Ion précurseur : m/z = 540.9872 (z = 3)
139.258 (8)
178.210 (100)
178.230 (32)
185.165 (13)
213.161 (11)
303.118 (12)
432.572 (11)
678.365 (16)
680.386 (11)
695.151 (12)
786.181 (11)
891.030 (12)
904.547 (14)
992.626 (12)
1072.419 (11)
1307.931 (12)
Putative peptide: VLVYELLLGK[GG]GFR
Reliability: good
Next best: nothing close
Modifications: a diglycine remnant of ubiquitin on K10
Explained intensity: 18%
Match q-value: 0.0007
Matched peaks: a2 at 185.17; b2 at 213.16; y5 at 678.37; y7 at 904.55

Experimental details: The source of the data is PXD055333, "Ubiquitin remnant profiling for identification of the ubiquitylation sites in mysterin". The sample material stems from Homo sapiens. Experimental condition: strain: HEK293T; material: cells; genotype: mysterin RZ finger mutant (H4509A) overexpression; extract: K-ε-GG ubiquitin remnant peptide enrichment. Digestion protease: trypsin. Spectra were recorded on Orbitrap Fusion Lumos using HCD fragmentation.